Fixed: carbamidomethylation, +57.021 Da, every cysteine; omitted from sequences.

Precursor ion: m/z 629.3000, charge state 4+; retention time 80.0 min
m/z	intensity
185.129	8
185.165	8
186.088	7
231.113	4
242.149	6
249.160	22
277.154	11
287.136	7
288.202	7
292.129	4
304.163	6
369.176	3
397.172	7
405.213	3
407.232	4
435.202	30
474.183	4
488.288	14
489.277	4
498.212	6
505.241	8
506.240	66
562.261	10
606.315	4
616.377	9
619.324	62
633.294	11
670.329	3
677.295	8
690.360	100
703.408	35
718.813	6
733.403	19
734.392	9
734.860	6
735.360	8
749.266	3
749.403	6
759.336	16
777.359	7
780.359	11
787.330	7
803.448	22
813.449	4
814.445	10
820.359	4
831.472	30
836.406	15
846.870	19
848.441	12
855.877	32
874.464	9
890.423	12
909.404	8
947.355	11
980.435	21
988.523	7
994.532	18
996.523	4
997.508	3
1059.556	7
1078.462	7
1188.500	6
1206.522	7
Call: EGMTKEECLQFTANALALAMER at M+1
ID confidence: good
PTMs: only the fixed ones | Formula: C105H173N29O36S3 | Calculated monoisotopic mass: 2512.1760 Da | Protein match: Proteasome subunit beta type-6 (PSMB6, P28072) | Location: 179-200 | Taxon: Homo sapiens | Observed mass: 2513.171 Da (M+1 peak) | Residues whose order the peaks leave open: E1-L9, E21-R22
Peaks accounted for:
m/z 185.129: int(AL)
m/z 186.088: int(AN)
m/z 242.149: int(LQ)
m/z 287.136: y2-17
m/z 304.163: y2
m/z 435.202: y3
m/z 474.183: b8-18^2
m/z 506.240: y4
m/z 619.324: y5
m/z 677.295: b11^2
m/z 690.360: y6
m/z 718.813: b12-18^2
m/z 787.330: b7-18
m/z 803.448: y7
m/z 820.359: b14^2
m/z 846.870: b15-18^2
m/z 855.877: b15^2
m/z 947.355: b8-18
m/z 988.523: y9
m/z 1059.556: y10
m/z 1078.462: b9
m/z 1188.500: b10-18
m/z 1206.522: b10

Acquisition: The sample was prepared from Homo sapiens. The sample: material: exosomes (extracellular vesicles) from AML blasts; clinical group: acute myeloid leukemia; method: LC-MS/MS, Q Exactive. Peptides were generated by digestion with trypsin. Fragmentation was done with HCD.